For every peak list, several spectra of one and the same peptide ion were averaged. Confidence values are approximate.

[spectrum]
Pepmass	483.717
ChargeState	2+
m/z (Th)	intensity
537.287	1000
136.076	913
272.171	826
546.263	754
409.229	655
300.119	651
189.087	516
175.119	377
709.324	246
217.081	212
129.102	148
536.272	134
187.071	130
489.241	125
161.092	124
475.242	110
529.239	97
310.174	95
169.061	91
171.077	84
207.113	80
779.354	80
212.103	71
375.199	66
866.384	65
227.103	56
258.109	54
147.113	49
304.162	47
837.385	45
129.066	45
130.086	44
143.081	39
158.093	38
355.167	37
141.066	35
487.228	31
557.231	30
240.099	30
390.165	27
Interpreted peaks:
175.119,y1 +R
304.162,y2 +E
375.199,y3 +A
489.241,y4 +N
546.263,y5 +G
709.324,y6 +Y
355.167,y6^2
837.385,y8 +GA
187.071,b2 +EG
258.109,b3 +A
158.093,y1-NH3
529.239,y5-NH3
169.061,b2-H2O
240.099,b3-H2O
136.076,immonium Y
Rank 1: EGAYGNAER (0.99)
Calculated monoisotopic mass: 965.4203 Da | Share of listed intensity explained: 37% | Backbone bonds with an ion: 8 of 8 | Residues whose order the peaks leave open: none

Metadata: In terms of species, the sample is from Escherichia coli. The fragments were produced by HCD.